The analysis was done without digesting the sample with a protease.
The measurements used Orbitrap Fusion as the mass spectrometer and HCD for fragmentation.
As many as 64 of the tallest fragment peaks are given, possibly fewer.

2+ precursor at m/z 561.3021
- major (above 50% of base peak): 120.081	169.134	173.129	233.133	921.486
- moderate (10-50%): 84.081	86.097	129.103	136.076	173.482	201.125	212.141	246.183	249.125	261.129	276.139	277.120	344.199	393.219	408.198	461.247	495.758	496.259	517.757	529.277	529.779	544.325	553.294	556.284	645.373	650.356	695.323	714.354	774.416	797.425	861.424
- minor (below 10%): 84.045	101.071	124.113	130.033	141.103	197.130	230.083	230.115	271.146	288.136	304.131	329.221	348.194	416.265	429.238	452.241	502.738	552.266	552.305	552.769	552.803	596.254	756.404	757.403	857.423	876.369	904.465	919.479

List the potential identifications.
1. SLFETQRQL	0.99

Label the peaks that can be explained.
416.265 [y3], 544.325 [y4], 645.373 [y5], 774.416 [y6], 921.486 [y7], 461.247 [y7 2+], 201.125 [b2], 348.194 [b3], 495.758 [b8 2+], 756.404 [y6-H2O], 904.465 [y7-NH3], 452.241 [y7-H2O 2+], 173.129 [a2], 552.305 [p-H2O 2+], 84.045 [E-H2O immonium], 86.097 [L/I immonium], 101.071 [Q immonium], 120.081 [F immonium], 496.259 [b8 2+ isotope]

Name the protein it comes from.
Zinc finger protein 394 (ZNF394, Q53GI3), residues 344 to 352.

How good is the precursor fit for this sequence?
The deviation from the calculated m/z of 561.3011 is +1.8 ppm.